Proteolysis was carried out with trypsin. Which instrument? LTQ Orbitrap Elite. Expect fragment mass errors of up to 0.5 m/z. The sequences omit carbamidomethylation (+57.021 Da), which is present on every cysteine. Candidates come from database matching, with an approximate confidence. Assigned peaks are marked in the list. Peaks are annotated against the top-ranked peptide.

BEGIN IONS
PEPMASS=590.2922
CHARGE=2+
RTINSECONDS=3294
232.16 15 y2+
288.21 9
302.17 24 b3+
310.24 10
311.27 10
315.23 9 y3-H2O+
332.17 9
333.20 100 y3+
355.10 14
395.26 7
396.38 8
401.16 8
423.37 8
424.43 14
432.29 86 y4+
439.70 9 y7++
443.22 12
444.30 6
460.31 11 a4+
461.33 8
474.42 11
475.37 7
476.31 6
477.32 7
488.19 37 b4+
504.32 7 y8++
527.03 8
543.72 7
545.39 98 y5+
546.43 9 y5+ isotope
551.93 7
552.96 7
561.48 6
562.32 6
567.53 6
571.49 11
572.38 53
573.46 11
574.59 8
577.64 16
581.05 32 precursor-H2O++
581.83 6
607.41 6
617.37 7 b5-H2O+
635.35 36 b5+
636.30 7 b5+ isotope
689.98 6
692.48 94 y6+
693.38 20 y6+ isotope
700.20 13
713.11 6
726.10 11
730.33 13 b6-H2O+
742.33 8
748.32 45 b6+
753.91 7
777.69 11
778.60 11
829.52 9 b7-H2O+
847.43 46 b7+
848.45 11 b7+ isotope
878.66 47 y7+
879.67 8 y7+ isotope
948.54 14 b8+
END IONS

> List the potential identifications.
1) DGEWFLVTGR (very strong, 99%)